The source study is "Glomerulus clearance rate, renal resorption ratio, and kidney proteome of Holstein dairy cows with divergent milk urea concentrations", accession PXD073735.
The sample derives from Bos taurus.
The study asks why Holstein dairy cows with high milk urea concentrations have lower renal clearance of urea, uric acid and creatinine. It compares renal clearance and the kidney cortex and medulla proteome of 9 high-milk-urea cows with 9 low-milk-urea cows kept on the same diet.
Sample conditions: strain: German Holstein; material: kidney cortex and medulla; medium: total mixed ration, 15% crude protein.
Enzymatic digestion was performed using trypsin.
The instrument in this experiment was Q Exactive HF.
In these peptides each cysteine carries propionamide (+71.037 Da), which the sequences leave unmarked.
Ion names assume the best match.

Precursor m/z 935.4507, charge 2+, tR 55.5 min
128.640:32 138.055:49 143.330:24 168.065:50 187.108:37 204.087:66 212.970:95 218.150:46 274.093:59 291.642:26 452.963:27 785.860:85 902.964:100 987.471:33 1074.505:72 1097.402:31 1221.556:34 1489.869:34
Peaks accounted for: 218.150 [y2] | 987.471 [y9] | 1074.505 [y10] | 785.860 [y14^2+] | 187.108 [b2]
Candidate peptides:
* SVLPDHFSPENVNDTAK, probability 0.90
Modifications: none | Elemental formula: C81H124N22O29 | Calculated monoisotopic mass: 1868.8905 Da | Precursor mass error: -1.9 ppm | Cleavages seen: 5 of 16 | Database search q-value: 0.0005 | Protein's organism: Bos taurus | Measured neutral mass: 1868.887 Da